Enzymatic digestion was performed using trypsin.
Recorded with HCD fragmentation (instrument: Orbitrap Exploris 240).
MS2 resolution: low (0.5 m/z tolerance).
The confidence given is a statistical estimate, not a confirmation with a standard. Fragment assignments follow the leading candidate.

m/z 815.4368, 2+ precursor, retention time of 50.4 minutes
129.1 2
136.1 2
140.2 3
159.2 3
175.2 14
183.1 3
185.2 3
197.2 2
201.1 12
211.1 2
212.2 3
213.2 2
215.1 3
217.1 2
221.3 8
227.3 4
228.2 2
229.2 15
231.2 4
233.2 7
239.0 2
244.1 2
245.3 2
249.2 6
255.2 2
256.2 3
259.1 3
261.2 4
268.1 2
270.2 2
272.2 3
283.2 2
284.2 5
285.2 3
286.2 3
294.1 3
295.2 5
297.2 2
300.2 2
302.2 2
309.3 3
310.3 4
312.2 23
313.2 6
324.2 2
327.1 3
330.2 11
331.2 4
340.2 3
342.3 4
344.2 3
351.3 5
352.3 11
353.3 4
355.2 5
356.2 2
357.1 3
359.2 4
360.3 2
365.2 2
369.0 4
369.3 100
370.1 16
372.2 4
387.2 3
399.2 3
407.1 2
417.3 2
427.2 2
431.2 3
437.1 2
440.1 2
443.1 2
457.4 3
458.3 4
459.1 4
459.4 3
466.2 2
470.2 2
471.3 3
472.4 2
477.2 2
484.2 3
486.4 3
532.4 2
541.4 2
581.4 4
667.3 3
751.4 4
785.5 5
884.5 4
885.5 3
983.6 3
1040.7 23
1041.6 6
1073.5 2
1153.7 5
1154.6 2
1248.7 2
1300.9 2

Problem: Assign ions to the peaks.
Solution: 175.2 is y1; 201.1 is a2; 211.1 is b2-H2O; 229.2 is b2; 255.2 is y2-NH3; 272.2 is y2; 302.2 is a3; 312.2 is b3-H2O; 330.2 is b3; 351.3 is y3-H2O; 352.3 is y3-NH3; 369.3 is y3; 370.1 is y3 iso1; 477.2 is b4; 785.5 is y7; 983.6 is y9; 1040.7 is y10; 1041.6 is y10 iso1; 1153.7 is y11; 1154.6 is y11 iso1

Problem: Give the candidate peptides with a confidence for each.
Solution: DLTFIGVVGMLDPPR
Posterior probability: 0.99
Runners-up: none

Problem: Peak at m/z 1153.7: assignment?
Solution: The identity of the m/z 1153.7 peak is y11: the last 11 residues (IGVVGMLDPPR), charge 1+.

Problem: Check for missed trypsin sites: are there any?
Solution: None.